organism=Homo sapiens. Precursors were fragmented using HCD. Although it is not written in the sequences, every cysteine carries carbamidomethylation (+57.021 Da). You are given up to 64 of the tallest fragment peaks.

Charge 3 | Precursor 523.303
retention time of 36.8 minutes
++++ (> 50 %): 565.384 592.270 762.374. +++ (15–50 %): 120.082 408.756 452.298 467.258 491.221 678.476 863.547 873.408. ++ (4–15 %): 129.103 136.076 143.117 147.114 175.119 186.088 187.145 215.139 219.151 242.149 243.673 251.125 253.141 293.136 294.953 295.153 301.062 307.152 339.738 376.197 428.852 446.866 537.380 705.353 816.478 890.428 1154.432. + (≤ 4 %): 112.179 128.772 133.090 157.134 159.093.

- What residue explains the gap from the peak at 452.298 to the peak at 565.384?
  Observed 113.086, residue mass 113.084, matched to leucine or isoleucine (L/I).

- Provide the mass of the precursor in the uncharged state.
  Taking the proton mass 1.00728 off the m/z and then multiplying by 3 gives 1566.887 Da.

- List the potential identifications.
  VRPVILQGLTDNSR
Confidence: 0.99
Competing matches: n/a

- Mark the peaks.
  y1 at 175.119, QG internal at 186.088, LT-CO internal at 187.145, LT internal at 215.139, LQ internal at 242.149, b6²⁺ at 339.738, y3 at 376.197, b4 at 452.298, y4 at 491.221, b5 at 565.384, y5 at 592.270, y6 at 705.353, y7 at 762.374, b8 at 863.547, y8-NH3 at 873.408, y8 at 890.428

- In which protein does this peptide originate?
  JmjC domain-containing protein 8 (JMJD8, Q96S16), residues 63 to 76.

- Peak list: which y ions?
  y1, y3, y4, y5, y6, y7 and y8.

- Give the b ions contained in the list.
  b4, b5, b6 and b8.